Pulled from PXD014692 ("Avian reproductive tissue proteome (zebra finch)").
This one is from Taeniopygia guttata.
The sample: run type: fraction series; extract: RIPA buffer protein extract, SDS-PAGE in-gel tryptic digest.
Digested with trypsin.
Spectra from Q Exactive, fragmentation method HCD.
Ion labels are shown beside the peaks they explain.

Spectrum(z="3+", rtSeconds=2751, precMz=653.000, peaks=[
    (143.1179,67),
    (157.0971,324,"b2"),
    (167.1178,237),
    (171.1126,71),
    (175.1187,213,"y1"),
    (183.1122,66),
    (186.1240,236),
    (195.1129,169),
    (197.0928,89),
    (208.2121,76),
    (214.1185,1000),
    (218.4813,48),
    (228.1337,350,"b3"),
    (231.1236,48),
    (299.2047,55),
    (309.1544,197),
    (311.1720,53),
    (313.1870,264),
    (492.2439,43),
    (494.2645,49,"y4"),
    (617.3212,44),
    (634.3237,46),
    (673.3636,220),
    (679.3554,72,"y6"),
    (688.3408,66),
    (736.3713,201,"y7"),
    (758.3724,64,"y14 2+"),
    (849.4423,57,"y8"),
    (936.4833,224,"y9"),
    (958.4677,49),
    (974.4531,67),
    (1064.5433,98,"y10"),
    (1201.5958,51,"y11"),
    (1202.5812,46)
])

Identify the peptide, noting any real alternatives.
VGAVDADKHQSLGGQYGVR
Match confidence: 99%
Alternative assignments: none

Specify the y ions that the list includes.
y1, y4, y6, y7, y8, y9, y10, y11 and y14.

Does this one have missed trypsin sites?
1, located after K8.

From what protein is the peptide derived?
Protein disulfide-isomerase A6 (PDIA6, H0ZS56), residues 116 to 134.

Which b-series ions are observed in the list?
b2 and b3.